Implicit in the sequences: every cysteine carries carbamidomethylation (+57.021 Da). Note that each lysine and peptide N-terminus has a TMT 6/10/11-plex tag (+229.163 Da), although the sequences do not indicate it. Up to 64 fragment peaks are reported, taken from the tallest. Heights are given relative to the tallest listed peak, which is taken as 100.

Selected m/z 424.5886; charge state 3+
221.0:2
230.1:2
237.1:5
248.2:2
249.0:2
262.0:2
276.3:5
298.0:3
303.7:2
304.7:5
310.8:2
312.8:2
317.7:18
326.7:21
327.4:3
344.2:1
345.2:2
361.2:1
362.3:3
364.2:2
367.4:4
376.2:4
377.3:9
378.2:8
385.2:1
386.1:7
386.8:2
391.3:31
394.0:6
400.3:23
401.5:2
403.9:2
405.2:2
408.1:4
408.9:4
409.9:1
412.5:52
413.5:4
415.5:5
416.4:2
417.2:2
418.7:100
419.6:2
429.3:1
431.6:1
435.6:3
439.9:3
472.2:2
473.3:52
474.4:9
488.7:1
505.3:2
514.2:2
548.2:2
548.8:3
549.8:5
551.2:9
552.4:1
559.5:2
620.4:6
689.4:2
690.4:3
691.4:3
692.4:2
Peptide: SPHTFPK, probable
Calculated mass: 1270.7440 Da
Precursor mass error: +0.0 ppm
Cleavages seen: 4 of 6
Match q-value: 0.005
Organism: Homo sapiens
Measured neutral mass: 1270.744 Da
Order not fixed by the main ion series: S1-H3
Peak assignments:
221.0:2 <unassigned>
230.1:2 <unassigned>
237.1:5 <unassigned>
248.2:2 <unassigned>
249.0:2 <unassigned>
262.0:2 <unassigned>
276.3:5 <unassigned>
298.0:3 <unassigned>
303.7:2 <unassigned>
304.7:5 <unassigned>
310.8:2 <unassigned>
312.8:2 <unassigned>
317.7:18 <b4-H2O++>
326.7:21 <b4++>
327.4:3 <unassigned>
344.2:1 <unassigned>
345.2:2 <unassigned>
361.2:1 <unassigned>
362.3:3 <unassigned>
364.2:2 <unassigned>
367.4:4 <unassigned>
376.2:4 <y1>
377.3:9 <unassigned>
378.2:8 <unassigned>
385.2:1 <unassigned>
386.1:7 <unassigned>
386.8:2 <unassigned>
391.3:31 <b5-H2O++>
394.0:6 <unassigned>
400.3:23 <b5++>
401.5:2 <unassigned>
403.9:2 <unassigned>
405.2:2 <unassigned>
408.1:4 <unassigned>
408.9:4 <unassigned>
409.9:1 <unassigned>
412.5:52 <unassigned>
413.5:4 <unassigned>
415.5:5 <unassigned>
416.4:2 <unassigned>
417.2:2 <unassigned>
418.7:100 <parent-H2O+++>
419.6:2 <unassigned>
429.3:1 <unassigned>
431.6:1 <unassigned>
435.6:3 <unassigned>
439.9:3 <unassigned>
472.2:2 <unassigned>
473.3:52 <y2>
474.4:9 <y2 isotope>
488.7:1 <unassigned>
505.3:2 <unassigned>
514.2:2 <unassigned>
548.2:2 <unassigned>
548.8:3 <unassigned>
549.8:5 <unassigned>
551.2:9 <b3>
552.4:1 <unassigned>
559.5:2 <unassigned>
620.4:6 <y3>
689.4:2 <unassigned>
690.4:3 <unassigned>
691.4:3 <unassigned>
692.4:2 <unassigned>

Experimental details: Taxonomy: Homo sapiens. Digestion enzyme: trypsin. Which instrument and fragmentation? Orbitrap Fusion Lumos and CID. The fragment scans are low resolution (about ±0.5 m/z).